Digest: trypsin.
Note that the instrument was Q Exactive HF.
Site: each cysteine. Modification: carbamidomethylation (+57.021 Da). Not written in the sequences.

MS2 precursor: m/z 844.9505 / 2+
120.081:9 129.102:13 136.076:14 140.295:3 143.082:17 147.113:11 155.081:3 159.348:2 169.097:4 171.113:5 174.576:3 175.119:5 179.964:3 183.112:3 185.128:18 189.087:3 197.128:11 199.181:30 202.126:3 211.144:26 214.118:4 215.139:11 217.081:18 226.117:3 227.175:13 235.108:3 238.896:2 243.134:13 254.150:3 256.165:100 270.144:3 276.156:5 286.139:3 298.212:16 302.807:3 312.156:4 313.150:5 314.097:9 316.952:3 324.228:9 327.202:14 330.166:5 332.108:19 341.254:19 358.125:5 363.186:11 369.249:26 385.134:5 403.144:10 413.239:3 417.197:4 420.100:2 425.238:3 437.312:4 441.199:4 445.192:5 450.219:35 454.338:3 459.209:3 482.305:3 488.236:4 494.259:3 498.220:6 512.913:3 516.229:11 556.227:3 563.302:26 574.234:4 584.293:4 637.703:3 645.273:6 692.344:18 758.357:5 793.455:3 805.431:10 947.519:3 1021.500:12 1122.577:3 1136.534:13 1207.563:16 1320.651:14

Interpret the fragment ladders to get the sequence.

A neutral mass of 1687.886 Da follows from the precursor at m/z 844.9505 with charge 2+.

With water plus a proton (19.018) as the starting point, the y ladder from the C-terminus reads:
y1 147.113: +128.095 = K
y2 276.156: +129.043 = E
y3 363.186: +87.030 = S
y4 450.219: +87.033 = S
y5 563.302: +113.083 = L/I
y6 692.344: +129.042 = E
y7 805.431: +113.087 = L/I
y9 1021.500: +216.069 = maybe D + T, or E + S; order not shown
y10 1136.534: +115.034 = D
y11 1207.563: +71.029 = A
y12 1320.651: +113.088 = L/I
Difference between MH+ and the last y ion: 368.24 = a stretch of undetermined residues

From the N-terminus, the b series, with one proton (1.007) as its origin:
b2 143.082: +142.075 = tentatively A + A
b3 256.165: +113.083 = L/I
b4 369.249: +113.084 = L/I

These steps get as far as <gap 142.075>LLLAD<gap 216.069>LELSSEK, leaving the gaps open. Any L could be I.

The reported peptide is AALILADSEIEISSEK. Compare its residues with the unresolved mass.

- AA: calculated 142.074, observed 142.075
- SE: calculated 216.075, observed 216.069
The peptide's calculated mass is 1687.888 Da.

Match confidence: 99%
Peak labels: y1 147.113, y2 276.156, y3 363.186, y4 450.219, y5 563.302, y6 692.344, y7 805.431, y9 1021.500, y10 1136.534, y11 1207.563, y12 1320.651, b2 143.082, b3 256.165, b4 369.249, y1-H2O 129.102, a4 341.254, int(AL) 185.128, int(SE-CO) 189.087, int(LI-CO) 199.181, int(EI-CO) 215.139, int(SE) 217.081, int(LI) 227.175, int(EI) 243.134, int(ALI) 298.212, int(SEI-H2O) 312.156, int(DSE-H2O) 314.097, int(SEI) 330.166, int(DSE) 332.108, int(ADSE) 403.144, int(ILAD) 413.239, int(EISS) 417.197, int(DSEI) 445.192, int(SEIE) 459.209